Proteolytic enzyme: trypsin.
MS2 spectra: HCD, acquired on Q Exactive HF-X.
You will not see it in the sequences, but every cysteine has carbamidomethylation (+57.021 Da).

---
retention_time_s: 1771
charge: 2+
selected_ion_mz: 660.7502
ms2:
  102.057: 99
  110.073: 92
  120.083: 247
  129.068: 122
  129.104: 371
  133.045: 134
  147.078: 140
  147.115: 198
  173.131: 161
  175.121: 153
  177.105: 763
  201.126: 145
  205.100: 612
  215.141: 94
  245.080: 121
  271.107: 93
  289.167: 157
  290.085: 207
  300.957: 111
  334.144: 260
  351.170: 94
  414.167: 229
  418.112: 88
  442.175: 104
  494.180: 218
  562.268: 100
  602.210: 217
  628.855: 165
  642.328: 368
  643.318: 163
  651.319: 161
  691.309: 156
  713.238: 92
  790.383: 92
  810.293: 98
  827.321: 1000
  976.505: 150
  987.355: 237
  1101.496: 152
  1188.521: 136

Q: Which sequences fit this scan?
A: GFECPQCGNHD
Posterior probability: 0.99

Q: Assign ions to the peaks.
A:
827.321 y7
177.105 a2
205.100 b2
334.144 b3
120.083 imm F
987.355 y8
414.167 y7 2+
494.180 b4
602.210 y5
290.085 int EC
133.045 imm C(cam)
442.175 y4
102.057 imm E
810.293 y7-NH3
271.107 y2
713.238 y6-NH3
110.073 imm H

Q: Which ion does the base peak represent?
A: m/z: 827.321 | Ion: y7 | Description: the last 7 residues (PQCGNHD), charge 1+

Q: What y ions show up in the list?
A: y2, y4, y5, y7 and y8.

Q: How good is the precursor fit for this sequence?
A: Calc. m/z 660.7402, error +15.1 ppm.